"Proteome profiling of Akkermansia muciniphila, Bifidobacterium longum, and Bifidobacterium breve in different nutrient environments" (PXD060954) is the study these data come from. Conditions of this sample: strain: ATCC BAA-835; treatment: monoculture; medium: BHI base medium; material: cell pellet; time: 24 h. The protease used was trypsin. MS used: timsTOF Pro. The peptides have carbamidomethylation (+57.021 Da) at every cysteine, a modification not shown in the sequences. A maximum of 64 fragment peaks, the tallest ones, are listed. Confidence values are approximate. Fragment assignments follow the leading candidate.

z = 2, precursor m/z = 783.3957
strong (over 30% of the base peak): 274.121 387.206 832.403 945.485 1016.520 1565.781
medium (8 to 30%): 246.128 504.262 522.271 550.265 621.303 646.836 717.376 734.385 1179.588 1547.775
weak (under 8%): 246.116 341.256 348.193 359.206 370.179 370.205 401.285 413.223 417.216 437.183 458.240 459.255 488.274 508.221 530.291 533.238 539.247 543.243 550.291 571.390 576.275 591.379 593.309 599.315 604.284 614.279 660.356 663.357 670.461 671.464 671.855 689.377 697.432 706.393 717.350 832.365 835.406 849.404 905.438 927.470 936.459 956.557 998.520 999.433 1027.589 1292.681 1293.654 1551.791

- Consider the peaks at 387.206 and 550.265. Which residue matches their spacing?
  The gap equals 163.059 and corresponds to tyrosine (Y), which has a residue mass of 163.063.

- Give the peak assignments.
  y4 at 504.262; y6 +GV at 660.356; y7 +G at 717.376; y8 +N[Deamidated] at 832.403; y9 +L at 945.485; y10 +A at 1016.520; y11 +Y at 1179.588; y12 +L at 1292.681; y12^2 at 646.836; b2 +CL at 274.121; b3 +L at 387.206; b4 +Y at 550.265; b5 +A at 621.303; b6 +L at 734.385; b7 +N[Deamidated] at 849.404; y9-18 at 927.470; y10-18 at 998.520; a2 at 246.128; a3 at 359.206; a4 at 522.271; a5 at 593.309; a6 at 706.393; p at 1565.781; int(LYA) at 348.193

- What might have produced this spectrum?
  {"CLLYALN[Deamidated]GGVDELK": "almost certain"}

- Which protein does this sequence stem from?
  Formate acetyltransferase (Amuc_1543, B2ULH7), residues 443 to 456.

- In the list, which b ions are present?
  b2, b3, b4, b5, b6 and b7.

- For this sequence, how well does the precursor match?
  m/z (calc) = 783.3976; error = -2.5 ppm.